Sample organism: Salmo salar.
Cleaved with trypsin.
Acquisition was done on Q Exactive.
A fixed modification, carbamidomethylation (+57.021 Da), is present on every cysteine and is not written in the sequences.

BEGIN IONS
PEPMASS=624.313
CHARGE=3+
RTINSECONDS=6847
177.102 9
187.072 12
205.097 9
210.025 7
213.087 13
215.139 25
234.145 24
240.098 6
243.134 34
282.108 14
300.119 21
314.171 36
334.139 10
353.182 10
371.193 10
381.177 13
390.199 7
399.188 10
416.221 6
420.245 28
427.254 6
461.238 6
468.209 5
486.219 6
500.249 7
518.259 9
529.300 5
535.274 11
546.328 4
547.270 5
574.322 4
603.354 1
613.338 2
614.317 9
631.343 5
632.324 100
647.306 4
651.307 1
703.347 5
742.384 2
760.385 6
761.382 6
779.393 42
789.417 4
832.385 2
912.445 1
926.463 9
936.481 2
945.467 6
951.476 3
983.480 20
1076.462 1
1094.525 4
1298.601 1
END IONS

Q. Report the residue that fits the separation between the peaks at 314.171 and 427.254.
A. Measured gap 113.083 versus residue mass 113.084: a match to leucine or isoleucine (L/I).

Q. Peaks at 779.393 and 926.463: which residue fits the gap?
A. For a gap of 147.070, the match is phenylalanine (F), with residue mass 147.068.

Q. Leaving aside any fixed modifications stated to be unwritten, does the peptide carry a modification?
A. No, none.

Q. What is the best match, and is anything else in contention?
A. LEALFGEQGFFPDSVSK
Probability correct: 99%

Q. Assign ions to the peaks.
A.
internal FG-28 177.102
internal GE 187.072
internal FG 205.097
internal PD 213.087
a2 215.139
y2 234.145
b2 243.134
internal PDS-18 282.108
internal PDS 300.119
b3 314.171
internal FGE 334.139
y7(2+) 390.199
internal PDSV 399.188
y4 420.245
b4 427.254
internal EALF 461.238
internal PDSVS 486.219
y5 535.274
a5 546.328
y10-18(2+) 547.270
b5 574.322
b6-18 613.338
y6-18 614.317
b6 631.343
y6 632.324
b7 760.385
y7-18 761.382
y7 779.393
y8 926.463
b9 945.467
y9 983.480

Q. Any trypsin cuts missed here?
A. No.